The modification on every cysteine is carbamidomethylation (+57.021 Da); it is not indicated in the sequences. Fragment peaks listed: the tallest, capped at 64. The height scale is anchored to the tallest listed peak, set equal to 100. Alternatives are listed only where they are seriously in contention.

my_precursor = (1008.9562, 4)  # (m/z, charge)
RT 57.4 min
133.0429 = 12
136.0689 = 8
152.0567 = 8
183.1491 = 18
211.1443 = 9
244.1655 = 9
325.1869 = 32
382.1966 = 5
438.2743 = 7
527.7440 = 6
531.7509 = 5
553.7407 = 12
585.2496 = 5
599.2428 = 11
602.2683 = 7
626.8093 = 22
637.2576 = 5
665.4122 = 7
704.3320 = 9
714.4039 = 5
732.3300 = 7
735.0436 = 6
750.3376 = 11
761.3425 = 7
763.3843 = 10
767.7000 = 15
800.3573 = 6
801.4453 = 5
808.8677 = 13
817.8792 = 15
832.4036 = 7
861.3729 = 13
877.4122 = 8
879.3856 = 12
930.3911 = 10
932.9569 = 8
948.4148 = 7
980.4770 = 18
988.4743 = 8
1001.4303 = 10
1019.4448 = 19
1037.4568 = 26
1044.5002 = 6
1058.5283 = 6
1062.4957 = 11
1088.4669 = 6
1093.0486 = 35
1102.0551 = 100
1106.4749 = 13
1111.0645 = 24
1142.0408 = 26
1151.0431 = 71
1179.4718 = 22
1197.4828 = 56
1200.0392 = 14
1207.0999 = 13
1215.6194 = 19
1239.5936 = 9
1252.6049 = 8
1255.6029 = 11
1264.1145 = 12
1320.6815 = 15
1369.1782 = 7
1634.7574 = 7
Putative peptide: EGPTDHLESACPLNLPLQNNHTAADMYLS(ph)PVRS(ph)PK
Match confidence: 90%
Lower-ranked matches: n/a
Elemental formula: C166H264N48O61P2S2 | Explained intensity: 50% | Bonds covered: 11 of 34 | Precursor neutral mass: 4031.796 Da
Ions assigned: {"133.0429": "imm C(cam)", "183.1491": "int. PL-CO", "211.1443": "int. PL", "244.1655": "y2", "325.1869": "int. PLN", "382.1966": "y6++", "438.2743": "int. PLNL", "599.2428": "b11++", "637.2576": "b6", "665.4122": "y6-H3PO4", "732.3300": "b7-H2O", "750.3376": "b7", "761.3425": "b14++", "763.3843": "y6", "800.3573": "y20+++", "808.8677": "b15-H2O++", "817.8792": "b15++", "832.4036": "y7-H3PO4", "861.3729": "b8-H2O", "879.3856": "b8", "930.3911": "y7", "948.4148": "b9-H2O", "1019.4448": "b10-H2O", "1037.4568": "b10", "1151.0431": "y20-H3PO4++", "1179.4718": "b11-H2O", "1197.4828": "b11", "1200.0392": "y20++", "1239.5936": "y10-H3PO4", "1255.6029": "b23++", "1634.7574": "b15"}

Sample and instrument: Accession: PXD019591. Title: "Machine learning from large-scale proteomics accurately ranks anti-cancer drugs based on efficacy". Biological source: Homo sapiens. Conditions of this sample: material: cancer cell line. Digestion enzyme: trypsin. Instrument used: Q Exactive Plus.